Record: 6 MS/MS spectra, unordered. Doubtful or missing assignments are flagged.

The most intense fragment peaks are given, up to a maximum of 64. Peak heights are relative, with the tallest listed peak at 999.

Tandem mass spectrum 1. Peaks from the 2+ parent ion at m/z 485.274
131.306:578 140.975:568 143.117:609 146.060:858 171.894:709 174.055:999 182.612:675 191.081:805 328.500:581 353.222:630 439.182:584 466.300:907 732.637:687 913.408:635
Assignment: unidentified

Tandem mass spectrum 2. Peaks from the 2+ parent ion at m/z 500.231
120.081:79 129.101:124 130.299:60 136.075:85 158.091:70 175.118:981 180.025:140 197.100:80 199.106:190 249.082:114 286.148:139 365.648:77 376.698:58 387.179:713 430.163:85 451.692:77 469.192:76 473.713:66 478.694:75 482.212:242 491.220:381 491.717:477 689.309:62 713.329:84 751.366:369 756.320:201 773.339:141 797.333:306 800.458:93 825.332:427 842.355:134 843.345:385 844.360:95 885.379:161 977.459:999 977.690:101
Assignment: none found

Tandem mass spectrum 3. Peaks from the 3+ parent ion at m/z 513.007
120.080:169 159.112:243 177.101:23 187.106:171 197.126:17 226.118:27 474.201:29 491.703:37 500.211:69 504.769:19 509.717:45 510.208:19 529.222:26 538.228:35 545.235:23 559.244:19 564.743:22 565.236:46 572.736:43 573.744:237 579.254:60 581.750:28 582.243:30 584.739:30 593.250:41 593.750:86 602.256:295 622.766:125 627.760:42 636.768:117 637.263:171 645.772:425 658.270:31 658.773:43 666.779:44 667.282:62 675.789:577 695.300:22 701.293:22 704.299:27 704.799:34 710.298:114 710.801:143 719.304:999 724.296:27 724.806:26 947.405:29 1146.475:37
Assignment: no peptide assigned

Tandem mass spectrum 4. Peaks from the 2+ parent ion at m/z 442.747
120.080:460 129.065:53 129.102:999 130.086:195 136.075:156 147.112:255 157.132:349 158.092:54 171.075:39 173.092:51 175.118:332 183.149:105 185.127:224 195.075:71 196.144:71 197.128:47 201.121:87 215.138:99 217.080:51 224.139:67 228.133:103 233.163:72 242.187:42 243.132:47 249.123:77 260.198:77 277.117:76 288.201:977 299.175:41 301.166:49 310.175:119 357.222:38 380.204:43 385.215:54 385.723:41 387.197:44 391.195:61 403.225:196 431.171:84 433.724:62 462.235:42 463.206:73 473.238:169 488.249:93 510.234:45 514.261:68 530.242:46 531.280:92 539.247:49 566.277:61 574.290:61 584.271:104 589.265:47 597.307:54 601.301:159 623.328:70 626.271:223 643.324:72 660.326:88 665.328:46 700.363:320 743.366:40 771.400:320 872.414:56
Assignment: LAVQYYK (prob. 0.95)
Modifications: none
Molecular formula: C43H65N9O11
Bonds covered: 6 of 6
Stretches of unproven order: none
Assignments:
- 147.11: y1
- 310.18: y2
- 473.24: y3
- 601.30: y4
- 700.36: y5
- 771.40: y6
- 185.13: b2
- 129.10: y1-H2O
- 130.09: y1-NH3
- 584.27: y4-NH3
- 157.13: a2
- 391.20: VQY internal
- 462.24: AVQY internal
- 136.08: Imm-Y

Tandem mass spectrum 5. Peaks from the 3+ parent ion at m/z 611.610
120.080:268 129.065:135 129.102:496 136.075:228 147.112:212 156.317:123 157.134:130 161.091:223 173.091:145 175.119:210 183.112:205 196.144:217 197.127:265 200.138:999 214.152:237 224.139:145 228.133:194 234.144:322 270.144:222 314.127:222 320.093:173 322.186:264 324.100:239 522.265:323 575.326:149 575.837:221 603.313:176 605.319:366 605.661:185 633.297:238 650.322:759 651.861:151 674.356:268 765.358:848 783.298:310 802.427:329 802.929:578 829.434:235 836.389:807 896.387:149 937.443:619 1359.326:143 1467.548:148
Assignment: no peptide assigned

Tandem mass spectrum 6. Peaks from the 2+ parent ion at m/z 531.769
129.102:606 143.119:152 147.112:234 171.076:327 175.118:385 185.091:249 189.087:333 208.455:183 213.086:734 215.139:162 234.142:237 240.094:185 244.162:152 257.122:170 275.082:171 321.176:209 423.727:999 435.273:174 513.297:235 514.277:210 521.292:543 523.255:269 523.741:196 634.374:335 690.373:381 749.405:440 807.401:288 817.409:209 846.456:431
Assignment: ESPDISISSK (prob. 0.99)
Modifications: none
Molecular formula: C44H75N11O19
Bonds covered: 7 of 9
Stretches of unproven order: E1-S2, S6-I7
Assignments:
- 147.11: y1
- 234.14: y2
- 321.18: y3
- 521.29: y5
- 634.37: y6
- 749.41: y7
- 846.46: y8
- 423.73: y8 2+
- 129.10: y1-H2O
- 189.09: a2
- 523.26: prec-NH3 2+
- 185.09: SP internal
- 213.09: PD internal

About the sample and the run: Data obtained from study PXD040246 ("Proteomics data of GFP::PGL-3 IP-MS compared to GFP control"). The analysed material came from Caenorhabditis elegans. Conditions of this sample: material: embryos; treatment: heat stress (26 °C); extract: GFP-Trap immunoprecipitation. For digestion, trypsin was used. Acquired on Orbitrap Exploris 480 with HCD.